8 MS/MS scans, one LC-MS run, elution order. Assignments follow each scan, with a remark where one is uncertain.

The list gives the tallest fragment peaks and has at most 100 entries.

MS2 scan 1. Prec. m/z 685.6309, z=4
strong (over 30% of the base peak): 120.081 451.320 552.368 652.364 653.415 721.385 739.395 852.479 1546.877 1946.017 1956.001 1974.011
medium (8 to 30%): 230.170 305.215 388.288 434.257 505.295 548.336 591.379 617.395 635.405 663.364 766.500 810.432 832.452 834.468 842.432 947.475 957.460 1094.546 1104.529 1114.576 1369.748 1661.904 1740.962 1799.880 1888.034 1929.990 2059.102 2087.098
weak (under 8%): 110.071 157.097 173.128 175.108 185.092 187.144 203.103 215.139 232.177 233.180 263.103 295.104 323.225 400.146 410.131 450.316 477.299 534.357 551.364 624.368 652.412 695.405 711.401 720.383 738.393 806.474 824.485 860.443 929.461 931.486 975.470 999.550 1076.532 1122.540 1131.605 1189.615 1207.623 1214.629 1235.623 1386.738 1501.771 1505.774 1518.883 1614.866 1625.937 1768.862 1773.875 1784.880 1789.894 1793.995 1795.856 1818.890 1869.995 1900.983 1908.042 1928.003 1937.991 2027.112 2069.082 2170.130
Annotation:
| m/z | ion |
|---|---|
| 653.415 | y3+ |
| 552.368 | y2+ |
| 451.320 | y1+ |
| 739.395 | b4+ |
| 1956.001 | b13-H2O+ |
| 120.081 | F immonium |
| 721.385 | b4-H2O+ |
| 1974.011 | b13+ |
| 852.479 | b5+ |
| 1946.017 | a13+ |
| 652.364 | b3+ |
| 1546.877 | b8+ |
| 505.295 | b2+ |
| 1661.904 | b9+ |
| 834.468 | b5-H2O+ |
| 434.257 | b1+ |
| 1114.576 | b7+ |
| 305.215 | intact tag |
| 766.500 | y4+ |
| 663.364 | int(DK(tmtpro)D) |
| 2059.102 | a14+ |
| 548.336 | int(DK(tmtpro)) |
| 810.432 | int(FDK(tmtpro)D) |
| 1740.962 | y11+ |
| 2087.098 | b14+ |
| 635.405 | y3-H2O+ |
| 1888.034 | y12+ |
| 175.108 | int(TT-CO) |
| 999.550 | b6+ |
| 695.405 | int(FDK(tmtpro)) |
| 824.485 | a5+ |
| 1518.883 | a8+ |
| 534.357 | y2-H2O+ |
| 203.103 | int(TT) |
| 185.092 | int(TT-H2O) |
| 624.368 | a3+ |
| 2170.130 | b15-H2O+ |
| 1625.937 | y10+ |
| 711.401 | a4+ |
| 720.383 | int(DK(tmtpro)DG) |
| 215.139 | int(IT) |
| 263.103 | int(FD) |
| 187.144 | int(IT-CO) |
| 2069.082 | b14-H2O+ |
| 477.299 | a2+ |
Potential peptides:
  (tmtpro)-EAFSLFDK(tmtpro)DGDGT(-h2o)ITTK(tmtpro)	possible, 40%
  (tmtpro)-EAFSLFDK(tmtpro)DGD(-h2o)GTITTK(tmtpro)	unlikely, 35%
  (tmtpro)-EAFSLFDK(tmtpro)D(-h2o)GDGTITTK(tmtpro)	unlikely, 10%
These differ only in where the modification sits.

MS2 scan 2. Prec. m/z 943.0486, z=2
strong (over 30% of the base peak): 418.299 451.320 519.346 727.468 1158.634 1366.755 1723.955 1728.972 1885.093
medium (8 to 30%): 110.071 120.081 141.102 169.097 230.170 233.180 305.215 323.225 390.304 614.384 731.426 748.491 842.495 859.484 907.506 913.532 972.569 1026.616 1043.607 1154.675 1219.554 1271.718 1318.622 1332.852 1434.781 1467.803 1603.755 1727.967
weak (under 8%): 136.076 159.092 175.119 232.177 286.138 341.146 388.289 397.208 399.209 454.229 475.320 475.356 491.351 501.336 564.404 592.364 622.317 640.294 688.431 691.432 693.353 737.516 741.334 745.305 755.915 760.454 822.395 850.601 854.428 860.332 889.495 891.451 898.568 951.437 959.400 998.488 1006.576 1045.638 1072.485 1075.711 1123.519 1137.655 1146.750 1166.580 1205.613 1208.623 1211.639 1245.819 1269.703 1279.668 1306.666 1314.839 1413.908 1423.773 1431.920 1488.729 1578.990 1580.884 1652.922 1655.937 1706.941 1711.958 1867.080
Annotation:
| m/z | ion |
|---|---|
| 1885.093 | precursor+ |
| 418.299 | b1+ |
| 519.346 | b2+ |
| 451.320 | y1+ |
| 1366.755 | y9+ |
| 727.468 | y3+ |
| 1158.634 | b8+ |
| 614.384 | y2+ |
| 731.426 | b4+ |
| 305.215 | intact tag |
| 913.532 | y5+ |
| 390.304 | a1+ |
| 842.495 | y4+ |
| 1467.803 | y10+ |
| 859.484 | b5+ |
| 1154.675 | y7+ |
| 1271.718 | b9+ |
| 972.569 | b6+ |
| 1026.616 | y6+ |
| 1043.607 | b7+ |
| 1434.781 | b10+ |
| 640.294 | int(PDQLAD) |
| 1137.655 | y7-NH3+ |
| 341.146 | int(PDQ) |
| 136.076 | Y immonium |
| 454.229 | int(PDQL) |
| 1269.703 | y8+ |
| 501.336 | b2-H2O+ |
| 491.351 | a2+ |
Potential peptides:
  (tmtpro)-ITPDQLADLYK(tmtpro)	confident, 99%
Modified residues: a TMTpro tag on the N-terminus and a TMTpro tag on K11 | Error: -1.4 ppm | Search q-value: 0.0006 | Specificity: one end was not made by the enzyme | Residues whose order the peaks leave open: none

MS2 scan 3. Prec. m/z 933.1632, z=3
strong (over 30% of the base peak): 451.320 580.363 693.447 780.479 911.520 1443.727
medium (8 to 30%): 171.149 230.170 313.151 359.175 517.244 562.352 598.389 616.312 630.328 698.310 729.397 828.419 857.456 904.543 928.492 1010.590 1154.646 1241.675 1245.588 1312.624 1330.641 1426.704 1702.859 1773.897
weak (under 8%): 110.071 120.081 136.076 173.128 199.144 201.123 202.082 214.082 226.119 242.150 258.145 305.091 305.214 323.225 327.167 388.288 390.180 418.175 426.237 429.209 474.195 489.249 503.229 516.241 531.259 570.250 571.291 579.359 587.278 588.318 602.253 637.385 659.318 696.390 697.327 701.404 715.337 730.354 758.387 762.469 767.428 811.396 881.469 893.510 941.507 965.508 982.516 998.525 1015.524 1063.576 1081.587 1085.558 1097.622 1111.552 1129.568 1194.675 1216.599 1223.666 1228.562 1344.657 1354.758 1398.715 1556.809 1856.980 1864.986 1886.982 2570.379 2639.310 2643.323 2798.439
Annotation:
| m/z | ion |
|---|---|
| 580.363 | y2+ |
| 780.479 | y4+ |
| 911.520 | y5+ |
| 451.320 | y1+ |
| 693.447 | y3+ |
| 1443.727 | b14+ |
| 1241.675 | y9+ |
| 616.312 | b6+ |
| 729.397 | b7+ |
| 857.456 | b8+ |
| 562.352 | y2-H2O+ |
| 928.492 | b9+ |
| 1426.704 | b14-NH3+ |
| 1312.624 | b13-H2O+ |
| 1154.646 | y8+ |
| 1330.641 | b13+ |
| 1010.590 | y6+ |
| 171.149 | a2+ |
| 359.175 | b3+ |
| 418.175 | int(C(cam)SGL) |
| 199.144 | b2+ |
| 305.214 | intact tag |
| 588.318 | a6+ |
| 1216.599 | b12+ |
| 503.229 | b5+ |
| 893.510 | y5-H2O+ |
| 1354.758 | y10+ |
| 305.091 | int(C(cam)SG) |
| 173.128 | int(IS-CO) |
| 202.082 | int(SN) |
| 1097.622 | y7+ |
| 762.469 | y4-H2O+ |
| 1015.524 | b10+ |
| 1223.666 | y9-H2O+ |
| 701.404 | a7+ |
| 201.123 | int(IS) |
| 1129.568 | b11+ |
| 1556.809 | b15+ |
| 429.209 | int(NSNL) |
| 258.145 | int(SGL) |
| 242.150 | int(LQ) |
| 1111.552 | b11-H2O+ |
Potential peptides:
  VVC(cam)SGLLQASNSNLISGSVMSIEK(tmtpro)	confident, 99%
Modified residues: carbamidomethylation on C3 and a TMTpro tag on K24 | Error: -0.3 ppm | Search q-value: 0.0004 | Residues whose order the peaks leave open: S4-G5

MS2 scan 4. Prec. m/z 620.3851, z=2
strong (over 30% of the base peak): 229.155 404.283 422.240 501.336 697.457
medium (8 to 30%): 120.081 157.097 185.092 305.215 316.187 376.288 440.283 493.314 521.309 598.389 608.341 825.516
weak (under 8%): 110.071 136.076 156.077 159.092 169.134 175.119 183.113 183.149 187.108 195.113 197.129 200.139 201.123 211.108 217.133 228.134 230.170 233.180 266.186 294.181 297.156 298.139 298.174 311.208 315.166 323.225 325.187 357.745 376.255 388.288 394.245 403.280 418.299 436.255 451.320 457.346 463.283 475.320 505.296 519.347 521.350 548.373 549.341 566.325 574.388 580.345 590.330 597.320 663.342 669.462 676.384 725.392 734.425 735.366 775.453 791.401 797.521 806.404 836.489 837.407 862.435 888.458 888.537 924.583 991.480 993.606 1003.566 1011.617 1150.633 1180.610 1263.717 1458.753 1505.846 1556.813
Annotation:
| m/z | ion |
|---|---|
| 404.283 | b1+ |
| 229.155 | y2+ |
| 697.457 | b4+ |
| 501.336 | b2+ |
| 422.240 | int(PPVQ) |
| 825.516 | b5+ |
| 598.389 | b3+ |
| 608.341 | int(PPVQVS) |
| 376.288 | a1+ |
| 316.187 | y3+ |
| 521.309 | int(PPVQV) |
| 305.215 | intact tag |
| 157.097 | int(SP-CO) |
| 185.092 | int(SP) |
| 294.181 | int(PPV) |
| 297.156 | int(QVS-H2O) |
| 669.462 | a4+ |
| 924.583 | b6+ |
| 325.187 | int(PVQ) |
| 1011.617 | b7+ |
| 228.134 | int(VQ) |
| 187.108 | int(VS) |
| 315.166 | int(QVS) |
| 169.134 | int(PV-CO) |
| 200.139 | int(VQ-CO) |
| 797.521 | a5+ |
| 197.129 | int(PV) |
| 298.174 | y3-H2O+ |
| 195.113 | int(PP) |
| 836.489 | y8+ |
| 993.606 | b7-H2O+ |
Potential peptides:
  (tmtpro)-VPPVQVSPL	confident, 99%
Modified residues: a TMTpro tag on the N-terminus | Error: -0.2 ppm | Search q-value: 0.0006 | Specificity: one end was not made by the enzyme | Residues whose order the peaks leave open: P8-L9

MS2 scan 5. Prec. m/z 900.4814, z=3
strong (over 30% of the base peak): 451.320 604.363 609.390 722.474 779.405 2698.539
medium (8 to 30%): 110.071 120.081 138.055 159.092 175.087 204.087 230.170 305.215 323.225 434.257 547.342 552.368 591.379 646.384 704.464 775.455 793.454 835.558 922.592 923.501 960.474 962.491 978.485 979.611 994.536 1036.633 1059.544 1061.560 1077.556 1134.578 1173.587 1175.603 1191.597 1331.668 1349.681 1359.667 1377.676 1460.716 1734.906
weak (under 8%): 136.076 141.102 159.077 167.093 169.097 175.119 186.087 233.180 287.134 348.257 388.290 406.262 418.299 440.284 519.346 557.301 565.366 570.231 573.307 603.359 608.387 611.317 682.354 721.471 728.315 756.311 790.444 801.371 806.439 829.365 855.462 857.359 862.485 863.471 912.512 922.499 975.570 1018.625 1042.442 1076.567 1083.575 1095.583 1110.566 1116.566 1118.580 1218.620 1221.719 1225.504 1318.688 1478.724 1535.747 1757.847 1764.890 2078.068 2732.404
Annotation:
| m/z | ion |
|---|---|
| 609.390 | y3+ |
| 722.474 | y4+ |
| 604.363 | b3+ |
| 451.320 | y1+ |
| 547.342 | b2+ |
| 159.092 | W immonium |
| 434.257 | b1+ |
| 978.485 | b6+ |
| 1036.633 | y8+ |
| 1191.597 | b9+ |
| 552.368 | y2+ |
| 1173.587 | b9-H2O+ |
| 1077.556 | b7+ |
| 960.474 | b6-H2O+ |
| 1377.676 | b10+ |
| 835.558 | y5+ |
| 1359.667 | b10-H2O+ |
| 305.215 | intact tag |
| 1134.578 | b8+ |
| 591.379 | y3-H2O+ |
| 704.464 | y4-H2O+ |
| 1460.716 | b11-H2O+ |
| 979.611 | y7+ |
| 1059.544 | b7-H2O+ |
| 922.592 | y6+ |
| 1349.681 | a10+ |
| 1221.719 | y10+ |
| 1116.566 | b8-H2O+ |
| 1478.724 | b11+ |
| 806.439 | b4+ |
| 287.134 | int(TGQ) |
| 1018.625 | y8-H2O+ |
| 2078.068 | y18-H2O+ |
| 519.346 | a2+ |
| 406.262 | a1+ |
| 186.087 | int(GQ) |
| 159.077 | int(TG) |
| 1535.747 | b12+ |
Potential peptides:
  (tmtpro)-EIGW(ox)GDVGGWTGQGGSILGTK(tmtpro)	likely, 75%

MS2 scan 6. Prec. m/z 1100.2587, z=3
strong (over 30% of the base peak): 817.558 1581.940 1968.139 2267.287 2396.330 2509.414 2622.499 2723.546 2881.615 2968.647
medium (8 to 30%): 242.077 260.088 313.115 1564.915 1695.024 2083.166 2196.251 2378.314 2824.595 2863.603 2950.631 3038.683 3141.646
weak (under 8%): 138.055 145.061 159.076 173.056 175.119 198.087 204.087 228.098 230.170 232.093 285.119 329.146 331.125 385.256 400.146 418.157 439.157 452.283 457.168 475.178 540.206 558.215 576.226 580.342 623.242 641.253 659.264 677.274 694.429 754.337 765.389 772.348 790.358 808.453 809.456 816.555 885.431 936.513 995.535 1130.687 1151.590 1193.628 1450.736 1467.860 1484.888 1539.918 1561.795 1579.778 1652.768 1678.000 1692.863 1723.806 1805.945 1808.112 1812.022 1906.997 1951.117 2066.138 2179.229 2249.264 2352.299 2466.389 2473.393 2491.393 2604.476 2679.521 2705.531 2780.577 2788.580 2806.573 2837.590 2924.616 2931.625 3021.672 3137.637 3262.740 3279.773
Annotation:
| m/z | ion |
|---|---|
| 2509.414 | y19+ |
| 2396.330 | y18+ |
| 1968.139 | y14+ |
| 2267.287 | y17+ |
| 2723.546 | y21+ |
| 817.558 | y4+ |
| 1581.940 | y11+ |
| 2622.499 | y20+ |
| 2881.615 | y23+ |
| 2968.647 | y24+ |
| 2196.251 | y16+ |
| 2083.166 | y15+ |
| 2824.595 | y22+ |
| 1564.915 | y11-NH3+ |
| 2378.314 | y18-H2O+ |
| 242.077 | b3-H2O+ |
| 1695.024 | y12+ |
| 260.088 | b3+ |
| 2863.603 | y23-H2O+ |
| 2950.631 | y24-H2O+ |
| 313.115 | b4-H2O+ |
| 659.264 | b8-H2O+ |
| 2491.393 | y19-H2O+ |
| 772.348 | b9-H2O+ |
| 2705.531 | y21-H2O+ |
| 1951.117 | y14-NH3+ |
| 175.119 | y1+ |
| 2604.476 | y20-H2O+ |
| 558.215 | b7-H2O+ |
| 1130.687 | y7+ |
| 1808.112 | y13+ |
| 2249.264 | y17-H2O+ |
| 2806.573 | y22-H2O+ |
| 400.146 | b5-H2O+ |
| 173.056 | b2+ |
| 385.256 | y3+ |
| 2066.138 | y15-NH3+ |
| 1484.888 | y10+ |
| 331.125 | b4+ |
| 159.076 | int(SA) |
| 1678.000 | y12-NH3+ |
| 418.157 | b5+ |
| 457.168 | b6-H2O+ |
| 3021.672 | y25-H2O+ |
| 2179.229 | y16-NH3+ |
| 232.093 | a3+ |
| 1467.860 | y10-NH3+ |
| 677.274 | b8+ |
| 885.431 | b10-H2O+ |
| 145.061 | a2+ |
| 790.358 | b9+ |
| 576.226 | b7+ |
| 475.178 | b6+ |
Potential peptides:
  DGSASGTTLLEALDC(cam)ILPPTRPTDK(tmtpro)PLR	confident, 99%
Modified residues: carbamidomethylation on C15 and a TMTpro tag on K25 | Error: -0.6 ppm | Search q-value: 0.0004 | Residues whose order the peaks leave open: D1-G2, P19-R21, P22-D24, P26-L27

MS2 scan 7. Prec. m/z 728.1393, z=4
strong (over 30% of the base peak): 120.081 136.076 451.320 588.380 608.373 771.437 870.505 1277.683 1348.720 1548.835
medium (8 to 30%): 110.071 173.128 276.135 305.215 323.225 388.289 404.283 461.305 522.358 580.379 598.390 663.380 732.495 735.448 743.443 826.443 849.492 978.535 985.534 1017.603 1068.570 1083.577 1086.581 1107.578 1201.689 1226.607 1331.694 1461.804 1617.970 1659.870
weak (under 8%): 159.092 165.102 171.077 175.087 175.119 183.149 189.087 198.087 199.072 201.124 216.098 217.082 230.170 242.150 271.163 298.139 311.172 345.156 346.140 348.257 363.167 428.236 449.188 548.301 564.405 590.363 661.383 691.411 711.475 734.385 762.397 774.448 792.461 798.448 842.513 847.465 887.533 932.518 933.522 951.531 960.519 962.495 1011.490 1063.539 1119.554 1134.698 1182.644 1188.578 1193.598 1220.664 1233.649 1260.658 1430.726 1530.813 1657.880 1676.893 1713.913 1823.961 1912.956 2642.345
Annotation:
| m/z | ion |
|---|---|
| 771.437 | b4+ |
| 120.081 | F immonium |
| 136.076 | Y immonium |
| 1348.720 | y9+ |
| 608.373 | b3+ |
| 451.320 | y1+ |
| 870.505 | b5+ |
| 1277.683 | y8+ |
| 588.380 | y2+ |
| 1548.835 | y11+ |
| 1086.581 | b7+ |
| 1107.578 | y6+ |
| 1461.804 | y10+ |
| 978.535 | y5+ |
| 110.071 | H immonium |
| 849.492 | y4+ |
| 743.443 | a4+ |
| 735.448 | y3+ |
| 1659.870 | y12-NH3+ |
| 461.305 | b2+ |
| 404.283 | b1+ |
| 1068.570 | b7-H2O+ |
| 276.135 | int(FQ) |
| 305.215 | intact tag |
| 985.534 | b6+ |
| 580.379 | a3+ |
| 1331.694 | y9-NH3+ |
| 173.128 | int(SI-CO) |
| 1530.813 | y11-H2O+ |
| 1220.664 | y7+ |
| 345.156 | int(FQS-H2O) |
| 842.513 | a5+ |
| 189.087 | int(N(deam)T-CO) |
| 1823.961 | y13+ |
| 1233.649 | b8+ |
| 201.124 | int(SI) |
| 217.082 | int(N(deam)T) |
| 960.519 | y5-H2O+ |
| 1676.893 | y12+ |
| 198.087 | int(QS-H2O) |
| 242.150 | int(IAG) |
| 216.098 | int(QS) |
| 363.167 | int(FQS) |
| 1260.658 | y8-NH3+ |
| 590.363 | b3-H2O+ |
| 199.072 | int(N(deam)T-H2O) |
| 1430.726 | b10-H2O+ |
Potential peptides:
  (tmtpro)-VGFYVN(deam)TFQSIAGLEENFHK(tmtpro)	confident, 99%
Modified residues: a TMTpro tag on the N-terminus, deamidation on N6 and a TMTpro tag on K20 | Error: +0.8 ppm | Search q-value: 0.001 | Residues whose order the peaks leave open: none

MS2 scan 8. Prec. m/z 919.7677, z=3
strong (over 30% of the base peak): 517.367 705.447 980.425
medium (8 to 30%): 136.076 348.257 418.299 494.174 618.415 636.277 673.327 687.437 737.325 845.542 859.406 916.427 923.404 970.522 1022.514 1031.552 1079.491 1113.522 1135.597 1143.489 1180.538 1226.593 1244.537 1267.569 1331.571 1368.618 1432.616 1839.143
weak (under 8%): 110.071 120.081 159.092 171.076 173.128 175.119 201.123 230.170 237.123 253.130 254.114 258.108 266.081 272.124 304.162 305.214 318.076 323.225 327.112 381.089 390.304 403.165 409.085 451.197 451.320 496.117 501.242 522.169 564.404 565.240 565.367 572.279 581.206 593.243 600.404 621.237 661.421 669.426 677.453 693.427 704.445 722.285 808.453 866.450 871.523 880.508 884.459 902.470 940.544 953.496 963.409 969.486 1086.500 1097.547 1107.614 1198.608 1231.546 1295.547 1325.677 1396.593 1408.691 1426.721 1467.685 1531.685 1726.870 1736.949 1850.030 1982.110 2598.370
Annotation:
| m/z | ion |
|---|---|
| 705.447 | b4+ |
| 517.367 | b2+ |
| 980.425 | y8+ |
| 916.427 | y8-CH4SO+ |
| 618.415 | b3+ |
| 737.325 | y6+ |
| 418.299 | b1+ |
| 1143.489 | y9+ |
| 1079.491 | y9-CH4SO+ |
| 1368.618 | y12-CH4SO+ |
| 1432.616 | y12+ |
| 687.437 | b4-H2O+ |
| 923.404 | y7+ |
| 1331.571 | y11+ |
| 673.327 | y6-CH4SO+ |
| 1267.569 | y11-CH4SO+ |
| 636.277 | y5+ |
| 859.406 | y7-CH4SO+ |
| 1113.522 | b7+ |
| 1244.537 | y10+ |
| 136.076 | Y immonium |
| 1180.538 | y10-CH4SO+ |
| 159.092 | W immonium |
| 409.085 | int(PC(triox)C(cam)) |
| 565.240 | y4+ |
| 175.119 | y1+ |
| 1467.685 | y13-CH4SO+ |
| 1426.721 | b10+ |
| 201.123 | int(VT) |
| 572.279 | y5-CH4SO+ |
| 1531.685 | y13+ |
| 522.169 | int(PC(triox)C(cam)I) |
| 677.453 | a4+ |
| 953.496 | b6+ |
| 621.237 | int(PC(triox)C(cam)IV) |
| 1325.677 | b9+ |
| 501.242 | y4-CH4SO+ |
| 305.214 | intact tag |
| 390.304 | a1+ |
| 600.404 | b3-H2O+ |
| 304.162 | y2+ |
| 722.285 | int(PC(triox)C(cam)IVT) |
| 173.128 | int(VT-CO) |
| 451.197 | y3+ |
| 496.117 | int(SPC(triox)C(cam)) |
Potential peptides:
  (tmtpro)-LVTSPC(triox)C(cam)IVTSTYGWTANM(ox)ER	probable, 90%
Modified residues: a TMTpro tag on the N-terminus, trioxidation on C6, carbamidomethylation on C7 and oxidation on M19 | Error: +1.2 ppm | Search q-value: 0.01 | Residues whose order the peaks leave open: P5-C6

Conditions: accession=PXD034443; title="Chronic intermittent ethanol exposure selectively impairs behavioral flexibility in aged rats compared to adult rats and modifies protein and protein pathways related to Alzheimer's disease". This one is from Rattus norvegicus. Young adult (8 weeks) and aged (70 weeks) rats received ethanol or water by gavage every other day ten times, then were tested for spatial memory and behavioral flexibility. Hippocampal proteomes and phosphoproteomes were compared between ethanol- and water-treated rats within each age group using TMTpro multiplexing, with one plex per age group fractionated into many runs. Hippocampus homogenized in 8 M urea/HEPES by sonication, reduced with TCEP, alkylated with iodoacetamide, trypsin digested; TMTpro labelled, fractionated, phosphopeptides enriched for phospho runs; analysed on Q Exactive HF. The sample: material: hippocampus; time: young adult (8 weeks old at start); tmt mix: ethanol gavage and water gavage rats; fraction: 7. Digested with trypsin. Acquired on Q Exactive HF.